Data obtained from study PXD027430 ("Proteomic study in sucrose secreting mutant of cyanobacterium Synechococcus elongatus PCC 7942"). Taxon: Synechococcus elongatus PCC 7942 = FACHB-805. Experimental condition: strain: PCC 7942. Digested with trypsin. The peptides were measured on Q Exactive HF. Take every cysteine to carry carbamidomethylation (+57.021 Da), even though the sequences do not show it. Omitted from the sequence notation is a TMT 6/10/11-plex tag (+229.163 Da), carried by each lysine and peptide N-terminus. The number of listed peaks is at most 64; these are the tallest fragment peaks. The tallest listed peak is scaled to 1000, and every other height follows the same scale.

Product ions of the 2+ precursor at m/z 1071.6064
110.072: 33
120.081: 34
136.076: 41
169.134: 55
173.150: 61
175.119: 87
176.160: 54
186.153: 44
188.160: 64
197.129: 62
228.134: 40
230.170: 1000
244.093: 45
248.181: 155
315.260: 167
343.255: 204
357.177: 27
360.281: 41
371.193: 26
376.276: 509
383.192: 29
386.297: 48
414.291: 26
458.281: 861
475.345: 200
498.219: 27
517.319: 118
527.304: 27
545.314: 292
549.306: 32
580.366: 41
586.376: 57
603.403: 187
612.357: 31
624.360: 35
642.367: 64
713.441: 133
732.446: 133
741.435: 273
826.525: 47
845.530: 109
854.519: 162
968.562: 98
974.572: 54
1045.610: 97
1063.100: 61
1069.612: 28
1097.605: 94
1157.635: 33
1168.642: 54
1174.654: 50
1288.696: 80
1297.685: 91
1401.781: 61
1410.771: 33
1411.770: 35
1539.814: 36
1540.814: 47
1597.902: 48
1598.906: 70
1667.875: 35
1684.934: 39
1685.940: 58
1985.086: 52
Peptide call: LDSPVLNEAELEQVK (confident)
Modified residues: only the fixed ones; Chemical formula: C89[13C]8H162N20[15N]2O31; Precursor error: -0.1 ppm; Bond coverage: 14 of 14
Peak identities: [(169.134, "internal PV-CO"), (197.129, "internal PV"), (228.134, "internal LN"), (230.170, "tag ion"), (244.093, "internal NE"), (315.260, "a1"), (343.255, "b1"), (357.177, "internal LNE"), (371.193, "internal LEQ"), (376.276, "y1"), (458.281, "b2"), (475.345, "y2"), (517.319, "a3"), (527.304, "b3-H2O"), (545.314, "b3"), (586.376, "y3-NH3"), (603.403, "y3"), (624.360, "b4-H2O"), (642.367, "b4"), (713.441, "a5"), (732.446, "y4"), (741.435, "b5"), (826.525, "a6"), (845.530, "y5"), (854.519, "b6"), (968.562, "b7"), (974.572, "y6"), (1045.610, "y7"), (1063.100, "p-NH3²⁺"), (1069.612, "a8"), (1097.605, "b8"), (1157.635, "y8-NH3"), (1168.642, "b9"), (1174.654, "y8"), (1288.696, "y9"), (1297.685, "b10"), (1401.781, "y10"), (1410.771, "b11"), (1411.770, "b11 13C"), (1539.814, "b12"), (1540.814, "b12 13C"), (1597.902, "y12"), (1598.906, "y12 13C"), (1667.875, "b13"), (1684.934, "y13"), (1685.940, "y13 13C")]